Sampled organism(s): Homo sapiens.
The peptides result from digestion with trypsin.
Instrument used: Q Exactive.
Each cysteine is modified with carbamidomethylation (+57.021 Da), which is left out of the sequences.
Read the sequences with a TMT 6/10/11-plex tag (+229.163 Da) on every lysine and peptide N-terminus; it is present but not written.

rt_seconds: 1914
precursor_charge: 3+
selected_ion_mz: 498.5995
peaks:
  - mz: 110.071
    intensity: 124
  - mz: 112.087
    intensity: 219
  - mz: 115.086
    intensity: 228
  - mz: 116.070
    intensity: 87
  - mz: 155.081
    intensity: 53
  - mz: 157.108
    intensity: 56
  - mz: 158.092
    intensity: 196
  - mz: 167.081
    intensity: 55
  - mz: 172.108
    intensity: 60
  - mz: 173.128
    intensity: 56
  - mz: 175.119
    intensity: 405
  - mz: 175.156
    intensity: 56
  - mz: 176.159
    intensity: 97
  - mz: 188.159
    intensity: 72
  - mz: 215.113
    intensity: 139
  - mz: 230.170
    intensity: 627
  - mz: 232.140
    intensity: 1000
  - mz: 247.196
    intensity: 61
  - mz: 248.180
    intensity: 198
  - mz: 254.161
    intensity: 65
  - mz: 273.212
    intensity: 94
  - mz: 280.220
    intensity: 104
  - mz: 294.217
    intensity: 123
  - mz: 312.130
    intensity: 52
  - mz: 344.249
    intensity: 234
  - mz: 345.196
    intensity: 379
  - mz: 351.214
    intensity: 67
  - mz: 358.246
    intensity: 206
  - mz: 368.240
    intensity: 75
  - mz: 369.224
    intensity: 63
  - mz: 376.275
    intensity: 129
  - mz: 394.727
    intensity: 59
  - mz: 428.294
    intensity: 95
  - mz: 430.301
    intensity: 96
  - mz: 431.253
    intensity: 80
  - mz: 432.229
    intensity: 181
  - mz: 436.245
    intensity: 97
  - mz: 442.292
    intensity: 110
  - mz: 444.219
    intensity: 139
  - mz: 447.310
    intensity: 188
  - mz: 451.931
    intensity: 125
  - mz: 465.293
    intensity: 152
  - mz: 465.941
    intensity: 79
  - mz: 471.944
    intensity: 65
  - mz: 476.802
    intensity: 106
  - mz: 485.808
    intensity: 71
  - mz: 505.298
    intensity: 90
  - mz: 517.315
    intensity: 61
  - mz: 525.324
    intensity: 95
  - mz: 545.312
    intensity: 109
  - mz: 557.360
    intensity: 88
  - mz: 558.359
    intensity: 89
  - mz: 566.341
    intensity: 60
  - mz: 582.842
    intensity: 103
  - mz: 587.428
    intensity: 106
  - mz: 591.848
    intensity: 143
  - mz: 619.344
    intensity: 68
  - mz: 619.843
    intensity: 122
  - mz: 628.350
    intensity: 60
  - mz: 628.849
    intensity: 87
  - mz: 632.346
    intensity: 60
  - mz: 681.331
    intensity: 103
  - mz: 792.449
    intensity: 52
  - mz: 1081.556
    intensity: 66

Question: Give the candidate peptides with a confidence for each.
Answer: KQPAS(+79.97)PDGR
Confidence in the match: 0.99

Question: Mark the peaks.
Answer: immonium R-17 112.087, y1-18 157.108, y1-17 158.092, y1 175.119, y2-17 215.113, cleaved tag 230.170, y2 232.140, b1^2 294.217, b2^2 358.246, b4^2 442.292, y4 444.219, precursor-98^3 465.941, b5-98^2 476.802, b6-98^2 525.324, b7-98^2 582.842, b1 587.428, y7-98 681.331